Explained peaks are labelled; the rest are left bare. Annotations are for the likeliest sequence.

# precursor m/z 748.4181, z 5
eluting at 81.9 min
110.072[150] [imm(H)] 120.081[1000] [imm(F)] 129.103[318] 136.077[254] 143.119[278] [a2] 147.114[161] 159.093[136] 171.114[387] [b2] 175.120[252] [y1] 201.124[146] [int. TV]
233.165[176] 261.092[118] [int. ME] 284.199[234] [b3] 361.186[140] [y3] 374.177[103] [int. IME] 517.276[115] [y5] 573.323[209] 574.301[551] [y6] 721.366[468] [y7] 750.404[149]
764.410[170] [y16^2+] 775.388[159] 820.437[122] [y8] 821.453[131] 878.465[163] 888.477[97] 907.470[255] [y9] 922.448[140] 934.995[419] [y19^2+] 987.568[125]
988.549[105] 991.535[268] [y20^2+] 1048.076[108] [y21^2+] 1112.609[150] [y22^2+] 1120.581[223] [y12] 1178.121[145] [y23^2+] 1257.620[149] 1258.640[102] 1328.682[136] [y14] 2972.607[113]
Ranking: {"IGLFGGAGVGKTVLIMELINNIAKAHGGVSVFGGVGER": "probable, 90%"}
Mods: none | Calculated mass: 3737.0451 Da | Precursor mass error: +2.4 ppm | Share of listed intensity explained: 69% | Cleavages seen: 17 of 37 | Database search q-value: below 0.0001 | Precursor neutral mass: 3737.054 Da

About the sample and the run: Protein digestion was performed with trypsin. The peptide ions were fragmented by HCD.